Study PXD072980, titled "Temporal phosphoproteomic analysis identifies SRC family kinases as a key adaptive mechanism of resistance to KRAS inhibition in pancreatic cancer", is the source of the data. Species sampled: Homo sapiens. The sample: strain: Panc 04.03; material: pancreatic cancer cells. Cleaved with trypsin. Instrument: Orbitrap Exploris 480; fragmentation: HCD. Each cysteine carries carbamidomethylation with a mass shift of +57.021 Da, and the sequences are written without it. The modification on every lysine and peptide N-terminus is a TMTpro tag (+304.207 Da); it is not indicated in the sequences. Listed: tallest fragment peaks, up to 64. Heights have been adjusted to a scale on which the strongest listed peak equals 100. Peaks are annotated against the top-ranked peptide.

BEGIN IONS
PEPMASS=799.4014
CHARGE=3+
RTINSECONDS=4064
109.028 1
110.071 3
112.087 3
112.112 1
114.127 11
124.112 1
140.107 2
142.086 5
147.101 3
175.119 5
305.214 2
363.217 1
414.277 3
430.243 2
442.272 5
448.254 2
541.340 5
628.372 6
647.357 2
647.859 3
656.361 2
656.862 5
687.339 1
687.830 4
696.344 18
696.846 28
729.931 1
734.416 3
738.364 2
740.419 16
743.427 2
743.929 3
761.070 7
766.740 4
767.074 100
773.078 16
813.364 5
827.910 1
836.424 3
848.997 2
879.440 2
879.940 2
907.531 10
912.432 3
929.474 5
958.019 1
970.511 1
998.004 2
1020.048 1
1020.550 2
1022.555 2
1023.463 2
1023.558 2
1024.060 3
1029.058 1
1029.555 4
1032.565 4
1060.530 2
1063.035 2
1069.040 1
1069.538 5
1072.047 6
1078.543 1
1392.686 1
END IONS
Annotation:
  175.119 y1 +R
  813.364 y6
  912.432 y7 +V
  696.344 y11++
  442.272 b1 +H
  541.340 b2 +V
  628.372 b3 +S
  363.217 b4++ +P
  1023.463 y8-H2O
  687.339 y11-H2O++
  687.830 y11-NH3++
  879.440 y15-H3PO4++
  907.531 b6-H3PO4
  743.427 b11-H3PO4++
  414.277 a1
  766.740 precursor-H3PO4+++
  110.071 Imm-H
  112.087 Imm-R-NH3
  305.214 tag ion
  696.846 y11++ iso1
  743.929 b11-H3PO4++ iso1
  879.940 y15-H3PO4++ iso1
Possible identities: {"HVSPVT(+79.97)PPREVPIY(+79.97)ANR": "99%"}
Modifications: phosphorylation on T6 and phosphorylation on Y14 | Theoretical neutral mass: 2395.1775 Da | Error: +2.0 ppm | Explained intensity: 33% | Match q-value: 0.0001 | Taxon: Homo sapiens | Observed mass: 2395.182 Da